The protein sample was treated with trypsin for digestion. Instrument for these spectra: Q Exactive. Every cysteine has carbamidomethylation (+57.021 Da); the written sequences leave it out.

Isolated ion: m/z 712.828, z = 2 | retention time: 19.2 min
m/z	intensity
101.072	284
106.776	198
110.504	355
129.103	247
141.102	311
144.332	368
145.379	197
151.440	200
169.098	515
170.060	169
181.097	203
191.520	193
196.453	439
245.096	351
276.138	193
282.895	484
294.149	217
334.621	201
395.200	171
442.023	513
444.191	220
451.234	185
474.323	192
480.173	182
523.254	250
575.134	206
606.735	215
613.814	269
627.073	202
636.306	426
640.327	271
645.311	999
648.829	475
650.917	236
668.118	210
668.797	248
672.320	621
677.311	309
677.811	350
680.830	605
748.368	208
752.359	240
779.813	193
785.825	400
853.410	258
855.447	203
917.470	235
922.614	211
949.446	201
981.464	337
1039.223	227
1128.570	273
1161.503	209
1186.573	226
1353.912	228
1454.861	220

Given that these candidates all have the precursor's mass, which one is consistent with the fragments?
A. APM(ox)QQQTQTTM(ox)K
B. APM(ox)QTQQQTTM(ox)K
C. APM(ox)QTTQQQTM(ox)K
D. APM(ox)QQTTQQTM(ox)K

Option D. Matching the b and y ions to the spectrum gives 7 for A, 7 for B, 7 for C and 9 for D.

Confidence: secure, 99%
Identified fragments: y2 at 294.149, y3 at 395.200, y4 at 523.254, y6 at 752.359, y7 at 853.410, y8 at 981.464, y11²⁺ at 677.311, b2 at 169.098, b4 at 444.191, y1-H2O at 129.103, y2-H2O at 276.138, y8-CH4SO at 917.470, y11-CH4SO²⁺ at 645.311, y11-NH3²⁺ at 668.797, a2 at 141.102, parent-CH4SO²⁺ at 680.830, imm Q at 101.072, y11²⁺+i at 677.811